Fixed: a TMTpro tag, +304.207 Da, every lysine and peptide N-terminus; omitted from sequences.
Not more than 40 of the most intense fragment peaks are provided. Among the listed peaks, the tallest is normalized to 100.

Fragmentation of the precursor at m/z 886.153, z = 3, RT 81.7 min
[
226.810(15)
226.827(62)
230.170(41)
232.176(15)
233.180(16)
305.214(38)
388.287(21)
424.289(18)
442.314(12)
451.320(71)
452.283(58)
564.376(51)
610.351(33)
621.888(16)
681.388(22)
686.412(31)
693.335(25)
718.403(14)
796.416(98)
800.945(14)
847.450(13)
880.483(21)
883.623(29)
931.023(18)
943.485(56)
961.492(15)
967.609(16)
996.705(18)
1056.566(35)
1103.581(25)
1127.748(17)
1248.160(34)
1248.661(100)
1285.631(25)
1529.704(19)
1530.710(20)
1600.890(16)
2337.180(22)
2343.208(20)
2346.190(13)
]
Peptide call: FGTADFINDEDMLKK (confidence 99%)
Modified residues: only the fixed ones | Chemical formula: C101[13C]21H193N21[15N]6O35S | Calculated mass: 2655.4400 Da | Taxon: Bdellovibrio bacteriovorus
Annotation: 305.214 is intact tag, 424.289 is a1, 442.314 is y2 2+, 451.320 is y1, 452.283 is b1, 564.376 is y4 2+, 610.351 is b3, 621.888 is y5 2+, 681.388 is b4, 686.412 is y6 2+, 796.416 is b5, 800.945 is y8 2+, 880.483 is precursor-NH3 3+, 883.623 is y2, 931.023 is y10 2+, 943.485 is b6, 996.705 is y3, 1056.566 is b7, 1127.748 is y4, 1285.631 is b9, 1529.704 is b11, 1530.710 is b11 13C, 1600.890 is y8

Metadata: Sample origin: Bdellovibrio bacteriovorus HD100. Conditions of this sample: strain: HD100 and K-12 MG1655; material: cell pellet; genotype: wild type; medium: Ca/HEPES buffer. Proteins were cut into peptides with trypsin. The mass spectrometer was Orbitrap Fusion Lumos.